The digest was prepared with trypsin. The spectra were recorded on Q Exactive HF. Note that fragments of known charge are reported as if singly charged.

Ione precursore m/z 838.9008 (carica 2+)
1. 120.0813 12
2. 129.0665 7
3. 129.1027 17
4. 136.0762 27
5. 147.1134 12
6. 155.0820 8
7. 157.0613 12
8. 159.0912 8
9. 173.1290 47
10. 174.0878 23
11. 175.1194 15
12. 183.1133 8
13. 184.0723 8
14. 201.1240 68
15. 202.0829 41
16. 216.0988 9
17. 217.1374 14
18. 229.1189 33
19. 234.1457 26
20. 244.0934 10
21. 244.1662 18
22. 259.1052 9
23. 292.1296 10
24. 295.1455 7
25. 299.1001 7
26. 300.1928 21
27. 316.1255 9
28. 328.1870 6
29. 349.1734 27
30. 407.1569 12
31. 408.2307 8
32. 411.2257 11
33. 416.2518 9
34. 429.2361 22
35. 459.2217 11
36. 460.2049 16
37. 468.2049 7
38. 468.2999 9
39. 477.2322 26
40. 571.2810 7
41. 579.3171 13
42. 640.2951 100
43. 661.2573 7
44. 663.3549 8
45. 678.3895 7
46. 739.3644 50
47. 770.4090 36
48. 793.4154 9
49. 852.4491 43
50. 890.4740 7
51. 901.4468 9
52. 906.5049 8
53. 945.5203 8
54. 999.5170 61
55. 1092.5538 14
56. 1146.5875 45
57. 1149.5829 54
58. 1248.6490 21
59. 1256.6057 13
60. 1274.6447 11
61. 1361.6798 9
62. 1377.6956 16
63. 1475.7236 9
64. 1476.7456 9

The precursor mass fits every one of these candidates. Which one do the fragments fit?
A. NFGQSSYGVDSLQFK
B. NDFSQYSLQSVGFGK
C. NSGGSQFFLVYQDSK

C fits best. The matched b and y ions number 1 for A, 2 for B and 15 for C.

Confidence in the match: 0.99
What each peak is: 640.2951 y(5), 999.5170 y(8), 739.3644 y(6), 1146.5875 y(9), 852.4491 y(7), 202.0829 b(2), 136.0762 imm. Y, 349.1734 y(3), 477.2322 y(4), 234.1457 y(2), 174.0878 a(2), 129.1027 y(1)-H2O, 460.2049 y(4)-NH3, 147.1134 y(1), 120.0813 imm. F, 407.1569 YQD internal, 1274.6447 y(10), 459.2217 y(4)-H2O, 244.0934 QD internal, 292.1296 YQ internal, 316.1255 b(4), 216.0988 SQ internal, 1361.6798 y(11), 259.1052 b(3), 1475.7236 y(13), 184.0723 b(2)-H2O, 408.2307 FFL internal, 661.2573 b(7)-NH3, 295.1455 FF internal, 299.1001 b(4)-NH3